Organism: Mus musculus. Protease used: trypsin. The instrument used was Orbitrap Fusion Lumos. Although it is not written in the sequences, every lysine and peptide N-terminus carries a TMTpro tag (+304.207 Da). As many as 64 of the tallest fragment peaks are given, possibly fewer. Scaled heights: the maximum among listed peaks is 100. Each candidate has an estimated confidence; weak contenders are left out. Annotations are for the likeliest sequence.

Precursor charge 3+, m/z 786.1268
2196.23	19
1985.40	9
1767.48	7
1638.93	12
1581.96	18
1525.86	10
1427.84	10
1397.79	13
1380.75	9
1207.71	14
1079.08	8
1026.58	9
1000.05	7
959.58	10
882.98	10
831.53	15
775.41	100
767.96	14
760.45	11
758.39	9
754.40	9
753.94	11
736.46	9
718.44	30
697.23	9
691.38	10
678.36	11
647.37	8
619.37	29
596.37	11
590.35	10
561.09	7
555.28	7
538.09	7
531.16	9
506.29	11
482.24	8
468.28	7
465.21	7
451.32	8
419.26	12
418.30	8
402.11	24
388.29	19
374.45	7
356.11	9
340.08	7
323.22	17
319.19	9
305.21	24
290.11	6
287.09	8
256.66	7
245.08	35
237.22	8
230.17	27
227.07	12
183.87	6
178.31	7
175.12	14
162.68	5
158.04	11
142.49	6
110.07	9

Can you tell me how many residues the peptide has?
Residue count: 15.

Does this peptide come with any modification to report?
Yes, this peptide has oxidation to kynurenine on W7.

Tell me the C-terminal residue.
Arginine, R.

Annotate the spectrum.
y1	175.12
cleaved tag	305.21
b1	419.26
y4-17	465.21
y4	482.24
b2	506.29
b3	619.37
y6	678.36
b4	718.44
y7-17	758.39
y7	775.41
b5	831.53
b6	959.58
y8	1207.71
y9-17	1380.75
y9	1397.79
y10	1525.86
b8	1581.96
y11	1638.93

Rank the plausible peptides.
NSLVLQW(kyn)KPPVYSGR
Estimated probability: 90%

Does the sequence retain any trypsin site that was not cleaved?
Count: 0.